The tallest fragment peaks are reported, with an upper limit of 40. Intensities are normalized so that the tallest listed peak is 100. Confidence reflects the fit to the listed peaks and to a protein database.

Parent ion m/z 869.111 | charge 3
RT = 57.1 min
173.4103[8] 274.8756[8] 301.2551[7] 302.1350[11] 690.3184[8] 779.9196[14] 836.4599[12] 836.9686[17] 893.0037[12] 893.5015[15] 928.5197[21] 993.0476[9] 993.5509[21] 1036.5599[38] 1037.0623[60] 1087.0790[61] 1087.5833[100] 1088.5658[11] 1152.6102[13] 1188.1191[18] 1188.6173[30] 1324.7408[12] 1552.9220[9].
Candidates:
1) ETAMTSEALLSFAHEIVETLVASR: probable
Modified residues: none
Explained intensity: 90%
Protein match: Uncharacterized protein (FEAC_06900, A0A0D8FWR4)
Taxon: Ferrimicrobium acidiphilum
Neutral mass: 2604.311 Da
Order not fixed by the main ion series: E1-T2, S11-F12, A13-R24
Peak annotations: [(302.1350, "b3"), (779.9196, "y14^2"), (836.4599, "y15^2"), (836.9686, "y15^2 M+1"), (893.0037, "y16^2"), (893.5015, "y16^2 M+1"), (928.5197, "y17^2"), (993.0476, "y18^2"), (993.5509, "y18^2 M+1"), (1036.5599, "y19^2"), (1037.0623, "y19^2 M+1"), (1087.0790, "y20^2"), (1087.5833, "y20^2 M+1"), (1152.6102, "y21^2"), (1188.1191, "y22^2"), (1188.6173, "y22^2 M+1"), (1324.7408, "y12")]

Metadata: The material is from Ferrimicrobium acidiphilum DSM 19497. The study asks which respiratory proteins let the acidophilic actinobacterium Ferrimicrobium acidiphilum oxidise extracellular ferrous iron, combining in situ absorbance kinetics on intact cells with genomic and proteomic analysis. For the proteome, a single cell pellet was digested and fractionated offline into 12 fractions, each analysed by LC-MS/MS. Conditions of this sample: strain: DSM 19497; material: cells. The protein sample was treated with trypsin for digestion. Spectra were recorded on Orbitrap Fusion using HCD fragmentation.